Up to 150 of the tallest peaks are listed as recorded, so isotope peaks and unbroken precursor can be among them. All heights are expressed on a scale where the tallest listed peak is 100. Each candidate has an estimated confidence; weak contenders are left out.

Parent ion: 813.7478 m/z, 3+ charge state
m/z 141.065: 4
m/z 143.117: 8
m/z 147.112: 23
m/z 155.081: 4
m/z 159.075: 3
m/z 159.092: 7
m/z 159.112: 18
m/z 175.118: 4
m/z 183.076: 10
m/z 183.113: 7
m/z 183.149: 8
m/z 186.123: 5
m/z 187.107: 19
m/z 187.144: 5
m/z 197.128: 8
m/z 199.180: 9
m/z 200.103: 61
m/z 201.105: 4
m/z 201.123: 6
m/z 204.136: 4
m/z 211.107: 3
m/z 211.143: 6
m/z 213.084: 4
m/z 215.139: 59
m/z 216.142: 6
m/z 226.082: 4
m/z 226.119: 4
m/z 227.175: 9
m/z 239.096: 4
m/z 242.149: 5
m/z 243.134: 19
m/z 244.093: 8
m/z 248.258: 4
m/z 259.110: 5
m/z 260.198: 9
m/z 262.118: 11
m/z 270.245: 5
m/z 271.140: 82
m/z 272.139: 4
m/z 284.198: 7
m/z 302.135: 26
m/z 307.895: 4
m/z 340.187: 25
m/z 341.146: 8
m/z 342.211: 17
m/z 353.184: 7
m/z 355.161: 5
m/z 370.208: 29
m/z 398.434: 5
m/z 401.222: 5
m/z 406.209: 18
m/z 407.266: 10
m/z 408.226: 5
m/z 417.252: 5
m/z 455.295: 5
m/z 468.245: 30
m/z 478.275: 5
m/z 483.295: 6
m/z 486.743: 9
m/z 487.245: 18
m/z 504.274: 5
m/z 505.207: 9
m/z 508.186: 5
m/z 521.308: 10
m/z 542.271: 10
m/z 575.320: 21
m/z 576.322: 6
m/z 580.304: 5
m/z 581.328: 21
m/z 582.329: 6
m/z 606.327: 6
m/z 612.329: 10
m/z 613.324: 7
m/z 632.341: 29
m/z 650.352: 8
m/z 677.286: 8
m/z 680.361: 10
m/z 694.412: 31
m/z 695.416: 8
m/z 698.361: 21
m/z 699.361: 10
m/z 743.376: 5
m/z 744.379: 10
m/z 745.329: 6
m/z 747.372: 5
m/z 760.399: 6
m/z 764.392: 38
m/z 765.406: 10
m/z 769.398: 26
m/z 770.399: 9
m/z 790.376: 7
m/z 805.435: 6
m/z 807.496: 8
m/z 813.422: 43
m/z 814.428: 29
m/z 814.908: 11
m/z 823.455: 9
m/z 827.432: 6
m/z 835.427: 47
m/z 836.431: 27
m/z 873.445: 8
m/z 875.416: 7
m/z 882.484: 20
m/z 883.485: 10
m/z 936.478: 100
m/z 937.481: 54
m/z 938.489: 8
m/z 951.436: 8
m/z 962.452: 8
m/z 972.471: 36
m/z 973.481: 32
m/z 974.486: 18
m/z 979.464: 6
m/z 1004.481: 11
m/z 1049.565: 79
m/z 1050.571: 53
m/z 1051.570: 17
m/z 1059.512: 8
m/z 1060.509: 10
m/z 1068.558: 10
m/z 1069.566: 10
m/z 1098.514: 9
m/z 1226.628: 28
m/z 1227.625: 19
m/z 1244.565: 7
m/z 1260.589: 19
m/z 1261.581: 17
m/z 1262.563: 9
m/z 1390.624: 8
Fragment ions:
147.112: y1
260.198: y2
407.266: y3
204.136: y3^2
521.308: y4
650.352: y5
764.392: y6
835.427: y7
936.478: y8
1049.565: y9
632.341: y11^2
200.103: b2
271.140: b3
370.208: b4
483.295: b5
612.329: b6
873.445: b8
1004.481: b9
504.274: y4-NH3
747.372: y6-NH3
183.076: b2-NH3
353.184: b4-NH3
342.211: a4
455.295: a5
284.198: internal-AVI
505.207: internal-NENF
508.186: internal-FNMD
201.105: b2+i
836.431: y7+i
937.481: y8+i
938.489: y8+2i
1050.571: y9+i
1051.570: y9+2i
Possible sequences:
  AQAVIEFNMDGTIITANENFLK (0.99)
Elemental formula: C108H171N27O35S; Calculated mass: 2438.2152 Da; Matched intensity: 42%; Bond coverage: 17 of 21; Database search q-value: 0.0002; Source protein: Methyl-accepting chemotaxis protein (mcpA, Q6MJE7); Residues: 298-319; Protein's organism: Bdellovibrio bacteriovorus; Neutral mass: 2438.222 Da; Residues the ladder does not order: A1-Q2, F7-N8, D10-G11, T12-I13

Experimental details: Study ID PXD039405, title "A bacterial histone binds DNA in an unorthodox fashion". Conditions of this sample: organism: Bdellovibrio bacteriovorus; material: cells; extract: whole cell extract; method: Q Exactive, HCD, 120 min gradient. Protein digestion was performed with trypsin. Fragmentation was done with HCD.